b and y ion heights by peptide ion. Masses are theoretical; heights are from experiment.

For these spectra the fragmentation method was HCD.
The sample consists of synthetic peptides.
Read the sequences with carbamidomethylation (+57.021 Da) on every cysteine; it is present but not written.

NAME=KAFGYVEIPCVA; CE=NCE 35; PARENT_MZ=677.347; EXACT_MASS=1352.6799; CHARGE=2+
mass, I, Annotation
189.123, 0.21, y2
200.139, 0.01, b2
347.208, 0.04, b3
349.154, 0.11, y3
398.205, 0.04, b7²⁺
404.229, 0.02, b4
446.207, 0.54, y4
454.747, 0.02, b8²⁺
503.274, 0.02, b9²⁺
559.291, 0.03, y5
567.293, 0.14, b5
666.361, 0.19, b6
795.404, 0.55, b7
908.488, 1.00, b8
1005.540, 0.02, b9
1165.571, 0.17, b10

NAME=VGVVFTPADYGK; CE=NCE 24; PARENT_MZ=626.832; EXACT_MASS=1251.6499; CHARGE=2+
mass, I, Annotation
147.113, 0.01, y1
157.097, 0.08, b2
204.134, 0.05, y2
256.166, 0.80, b3
325.661, 0.01, y6²⁺
355.234, 0.38, b4
367.198, 0.08, y3
376.185, 0.01, y7²⁺
449.719, 0.02, y8²⁺
482.225, 0.02, y4
499.253, 0.05, y9²⁺
502.302, 0.14, b5
548.787, 0.05, y10²⁺
553.262, 0.01, y5
577.298, 0.01, y11²⁺
603.350, 0.07, b6
650.314, 0.53, y6
751.362, 0.50, y7
771.440, 0.01, b8
886.467, 0.01, b9
898.430, 1.00, y8
997.499, 0.43, y9
1049.530, 0.01, b10
1096.567, 0.02, y10
1106.552, 0.01, b11
1153.589, 0.06, y11

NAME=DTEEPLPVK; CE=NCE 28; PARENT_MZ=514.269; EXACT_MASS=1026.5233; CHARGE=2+
mass, I, Annotation
147.113, 0.13, y1
217.082, 0.36, b2
246.181, 0.03, y2
277.189, 0.09, y5²⁺
343.234, 0.73, y3
346.124, 0.13, b3
406.232, 0.01, y7²⁺
456.318, 0.05, y4
456.755, 0.03, y8²⁺
475.167, 0.10, b4
553.371, 1.00, y5
572.220, 0.02, b5
682.413, 0.39, y6
685.304, 0.03, b6
811.456, 0.77, y7
881.425, 0.02, b8
912.504, 0.01, y8

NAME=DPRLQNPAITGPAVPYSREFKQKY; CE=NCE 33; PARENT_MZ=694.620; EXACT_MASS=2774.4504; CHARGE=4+
mass, I, Annotation
182.081, 0.05, y1
213.087, 0.01, b2
305.669, 0.08, b5²⁺
310.176, 0.35, y2
362.690, 0.60, b6²⁺
369.188, 0.02, b3
411.217, 0.55, b7²⁺
438.235, 0.20, y3
446.735, 0.67, b8²⁺
449.235, 0.02, y10³⁺
482.272, 0.03, b4
503.277, 0.10, b9²⁺
538.288, 0.18, y13³⁺
543.291, 0.02, y8²⁺
553.801, 0.04, b10²⁺
557.295, 0.01, y14³⁺
566.330, 0.04, y4
624.822, 0.02, y9²⁺
652.351, 0.04, y17³⁺
673.349, 0.71, y10²⁺
684.702, 0.02, y18³⁺
713.398, 0.03, y5
722.883, 0.19, y11²⁺
724.374, 1.00, b6
758.401, 0.10, y12²⁺
806.928, 0.45, y13²⁺
835.438, 0.38, y14²⁺
865.466, 0.02, b23³⁺
885.962, 0.46, y15²⁺
887.482, 0.06, y23³⁺
892.464, 0.48, b8
942.504, 0.19, y16²⁺
978.023, 0.03, y17²⁺
1005.548, 0.05, b9
1085.574, 0.02, y8
1163.617, 0.01, b11
1248.637, 0.02, y9
1345.690, 0.42, y10
1444.758, 0.02, y11

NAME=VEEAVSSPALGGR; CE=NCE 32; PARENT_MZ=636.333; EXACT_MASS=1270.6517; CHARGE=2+
mass, I, Annotation
175.119, 0.11, y1
229.118, 0.50, b2
289.162, 0.07, y3
358.161, 0.19, b3
429.198, 0.29, b4
522.278, 0.05, y11²⁺
528.266, 0.04, b5
570.336, 0.38, y6
615.298, 0.04, b6
657.368, 0.28, y7
744.400, 1.00, y8
843.468, 0.39, y9
914.505, 0.28, y10
1043.548, 0.29, y11
1172.591, 0.04, y12

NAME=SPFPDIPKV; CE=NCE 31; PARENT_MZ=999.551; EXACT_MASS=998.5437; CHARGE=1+
mass, I, Annotation
185.092, 0.18, b2
246.181, 0.13, y2
332.160, 0.40, b3
343.234, 1.00, y3
429.213, 0.06, b4
456.318, 0.23, y4
544.240, 0.64, b5
657.324, 0.93, b6
668.398, 0.68, y6
815.466, 0.12, y7
882.472, 0.05, b8
912.519, 0.05, y8

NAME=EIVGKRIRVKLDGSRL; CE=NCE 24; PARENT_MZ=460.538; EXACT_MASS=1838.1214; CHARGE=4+
mass, I, Annotation
132.102, 0.11, y1
243.134, 0.06, b2
330.687, 0.01, y6²⁺
375.235, 0.02, y3
431.622, 0.01, b11³⁺
432.257, 0.20, y4
438.277, 0.02, y11³⁺
469.965, 0.03, b12³⁺
480.976, 0.02, y12³⁺
499.983, 0.41, y13³⁺
527.319, 0.05, b5
533.006, 1.00, y14³⁺
547.283, 0.07, y5
570.016, 0.04, b15³⁺
570.700, 0.12, y15³⁺
646.930, 0.02, b11²⁺

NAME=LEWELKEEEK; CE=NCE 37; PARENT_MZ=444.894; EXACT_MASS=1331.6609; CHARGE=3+
mass, I, Annotation
147.113, 0.72, y1
243.134, 0.41, b2
276.155, 0.53, y2
331.671, 0.05, y5²⁺
405.198, 0.35, y3
429.213, 0.10, b3
534.241, 1.00, y4
545.774, 0.11, y8²⁺
558.256, 0.03, b4
610.296, 0.03, y9²⁺
662.336, 0.83, y5
775.420, 0.77, y6
904.462, 0.56, y7
1090.542, 0.03, y8

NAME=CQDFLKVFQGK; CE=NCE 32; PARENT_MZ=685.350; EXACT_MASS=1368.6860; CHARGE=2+
mass, I, Annotation
147.113, 0.32, y1
204.134, 0.83, y2
289.096, 0.60, b2
332.193, 0.32, y3
404.123, 1.00, b3
410.258, 0.03, y7²⁺
479.261, 0.87, y4
483.792, 0.04, y8²⁺
541.306, 0.15, y9²⁺
551.192, 0.40, b4
578.330, 0.75, y5
605.335, 0.13, y10²⁺
664.276, 0.27, b5
706.425, 0.82, y6
792.371, 0.06, b6
819.509, 0.48, y7
891.439, 0.29, b7
966.577, 0.42, y8
1038.508, 0.14, b8
1081.604, 0.86, y9
1166.566, 0.04, b9

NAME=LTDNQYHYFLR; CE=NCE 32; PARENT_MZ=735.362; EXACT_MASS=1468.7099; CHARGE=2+
mass, I, Annotation
175.119, 0.23, y1
215.139, 0.11, b2
288.203, 0.10, y2
368.200, 0.06, y5²⁺
435.271, 0.18, y3
444.209, 0.11, b4
570.783, 0.19, y8²⁺
572.267, 0.06, b5
598.335, 0.39, y4
628.296, 0.22, y9²⁺
678.820, 0.33, y10²⁺
735.394, 1.00, y5
872.390, 0.10, b7
898.457, 0.47, y6
1026.516, 0.11, y7
1035.453, 0.06, b8
1140.558, 0.18, y8
1182.521, 0.07, b9
1255.585, 0.17, y9
1356.633, 0.05, y10

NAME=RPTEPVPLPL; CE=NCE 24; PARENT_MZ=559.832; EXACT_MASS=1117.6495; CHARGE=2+
mass, I, Annotation
132.102, 0.01, y1
229.155, 1.00, y2
254.161, 0.01, b2
340.690, 0.01, b6²⁺
342.239, 0.01, y3
389.216, 0.09, b7²⁺
439.292, 0.11, y4
445.758, 0.03, b8²⁺
484.251, 0.01, b4
494.285, 0.04, b9²⁺
581.304, 0.01, b5
635.413, 0.01, y6
680.373, 0.29, b6
777.425, 0.01, b7
890.509, 0.98, b8